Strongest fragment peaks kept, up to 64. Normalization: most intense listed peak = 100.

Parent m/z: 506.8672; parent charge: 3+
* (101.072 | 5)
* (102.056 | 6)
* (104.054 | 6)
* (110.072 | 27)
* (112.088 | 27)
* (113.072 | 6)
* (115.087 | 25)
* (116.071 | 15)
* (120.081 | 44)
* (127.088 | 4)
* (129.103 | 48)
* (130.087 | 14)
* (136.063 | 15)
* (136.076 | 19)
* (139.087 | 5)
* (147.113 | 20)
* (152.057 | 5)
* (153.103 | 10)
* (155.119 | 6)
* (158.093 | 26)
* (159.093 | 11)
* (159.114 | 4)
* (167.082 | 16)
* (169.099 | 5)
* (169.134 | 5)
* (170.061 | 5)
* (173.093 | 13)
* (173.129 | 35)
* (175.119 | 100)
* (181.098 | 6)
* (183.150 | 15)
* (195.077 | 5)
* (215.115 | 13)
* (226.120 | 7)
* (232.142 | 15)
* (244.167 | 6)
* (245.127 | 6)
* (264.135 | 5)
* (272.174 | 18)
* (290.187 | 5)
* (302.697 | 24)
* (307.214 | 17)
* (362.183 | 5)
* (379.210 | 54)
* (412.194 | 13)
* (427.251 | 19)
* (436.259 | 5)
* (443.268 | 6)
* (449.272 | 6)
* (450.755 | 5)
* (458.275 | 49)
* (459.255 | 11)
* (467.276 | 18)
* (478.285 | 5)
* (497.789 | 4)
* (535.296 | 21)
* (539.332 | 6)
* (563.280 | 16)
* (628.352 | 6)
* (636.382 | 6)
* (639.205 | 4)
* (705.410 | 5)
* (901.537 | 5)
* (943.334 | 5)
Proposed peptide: ARS(ph)DEDDDGVFGR [0.99]
Chemical formula: C57H88N19O28P
Calculated mass: 1517.5784 Da
Mass error: +0.9 ppm
Cleavages seen: 6 of 12
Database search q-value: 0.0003
Species: Neurospora crassa
Observed mass: 1517.580 Da
Stretches of unproven order: A1-E5
Annotated peaks:
175.119  y1
379.210  y3
120.081  F immonium
112.088  R-NH3 immonium
158.093  y1-NH3
535.296  y5
232.142  y2
215.115  y2-NH3
412.194  b4-H3PO4
102.056  E immonium
362.183  y3-NH3
478.285  y4
943.334  b9-H3PO4
639.205  b5

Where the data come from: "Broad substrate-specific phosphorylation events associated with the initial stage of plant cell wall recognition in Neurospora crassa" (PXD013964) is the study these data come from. The sample analysed here came from Neurospora crassa. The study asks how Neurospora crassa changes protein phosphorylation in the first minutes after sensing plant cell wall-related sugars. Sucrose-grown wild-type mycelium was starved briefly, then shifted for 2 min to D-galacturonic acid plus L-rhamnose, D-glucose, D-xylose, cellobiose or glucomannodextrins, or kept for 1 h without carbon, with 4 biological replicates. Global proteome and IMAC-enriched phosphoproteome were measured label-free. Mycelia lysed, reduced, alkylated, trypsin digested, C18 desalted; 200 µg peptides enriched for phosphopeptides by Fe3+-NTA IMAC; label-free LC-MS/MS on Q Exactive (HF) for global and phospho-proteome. Recorded for this sample: strain: FGSC 2489; genotype: wild type; medium: Vogel's salts, pre-grown on 2% sucrose; treatment: D-glucose; dose: 2 mM; time: 2 minute; extract: IMAC phosphopeptide enrichment. The digesting enzyme was trypsin.